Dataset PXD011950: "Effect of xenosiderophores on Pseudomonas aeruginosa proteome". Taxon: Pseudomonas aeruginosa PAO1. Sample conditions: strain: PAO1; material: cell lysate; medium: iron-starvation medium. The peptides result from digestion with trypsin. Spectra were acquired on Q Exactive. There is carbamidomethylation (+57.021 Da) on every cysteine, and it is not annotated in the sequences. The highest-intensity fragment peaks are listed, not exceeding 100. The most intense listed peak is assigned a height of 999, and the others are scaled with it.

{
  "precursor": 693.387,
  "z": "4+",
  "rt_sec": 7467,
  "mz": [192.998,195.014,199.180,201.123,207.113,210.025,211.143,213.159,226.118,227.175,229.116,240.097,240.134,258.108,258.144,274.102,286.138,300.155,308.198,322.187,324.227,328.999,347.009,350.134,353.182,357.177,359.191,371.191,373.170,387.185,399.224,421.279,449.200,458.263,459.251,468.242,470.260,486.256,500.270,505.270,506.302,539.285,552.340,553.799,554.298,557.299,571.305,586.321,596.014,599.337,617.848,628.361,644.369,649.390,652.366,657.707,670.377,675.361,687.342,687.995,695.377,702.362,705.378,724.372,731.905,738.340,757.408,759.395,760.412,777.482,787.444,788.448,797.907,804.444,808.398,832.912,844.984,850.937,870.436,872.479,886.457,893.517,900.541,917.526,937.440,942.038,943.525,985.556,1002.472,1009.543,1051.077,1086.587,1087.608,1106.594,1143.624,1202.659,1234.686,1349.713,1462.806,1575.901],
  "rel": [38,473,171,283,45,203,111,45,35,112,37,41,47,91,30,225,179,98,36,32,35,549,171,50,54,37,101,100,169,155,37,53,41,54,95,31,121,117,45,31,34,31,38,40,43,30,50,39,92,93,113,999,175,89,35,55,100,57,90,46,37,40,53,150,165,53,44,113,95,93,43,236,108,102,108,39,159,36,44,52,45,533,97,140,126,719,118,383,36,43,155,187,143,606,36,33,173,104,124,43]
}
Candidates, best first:
1. VTGDIIAMSPPLIIDKPHIDQIVER, 99%
Elemental formula: C124H208N32O37S | Calculated mass: 2769.5099 Da | Cleavages seen: 19 of 24 | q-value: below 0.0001 | Protein: Probable pyridoxal-dependent aminotransferase (PA5313, Q9HTP1) | Location: 411-435 | Taxon: Pseudomonas aeruginosa | Precursor neutral mass: 2769.519 Da | Stretches of unproven order: V1-T2, Q21-R25
Ions assigned: 644.369 -> y5, 759.395 -> y6, 872.479 -> y7, 1009.543 -> y8, 505.270 -> y8++, 1106.594 -> y9, 553.799 -> y9++, 1234.686 -> y10, 617.848 -> y10++, 1349.713 -> y11, 675.361 -> y11++, 1462.806 -> y12, 731.905 -> y12++, 1575.901 -> y13, 788.448 -> y13++, 844.984 -> y14++, 893.517 -> y15++, 596.014 -> y15+++, 942.038 -> y16++, 628.361 -> y16+++, 985.556 -> y17++, 1051.077 -> y18++, 1086.587 -> y19++, 201.123 -> b2, 258.144 -> b3, 373.170 -> b4, 486.256 -> b5, 599.337 -> b6, 670.377 -> b7, 240.134 -> b3-H2O, 468.242 -> b5-H2O, 652.366 -> b7-H2O, 870.436 -> b9-H2O, 458.263 -> a5, 199.180 -> int II-CO, 211.143 -> int PL, 213.159 -> int IV, 227.175 -> int II, 229.116 -> int DI, 274.102 -> int TGD, 286.138 -> int GDI, 308.198 -> int PPL, 324.227 -> int PLI, 357.177 -> int IDQ, 387.185 -> int TGDI, 399.224 -> int GDII, 421.279 -> int PPLI, 470.260 -> int IDQI, 552.340 -> int PLIID, 649.390 -> int PPLIID, 554.298 -> y9++ isotope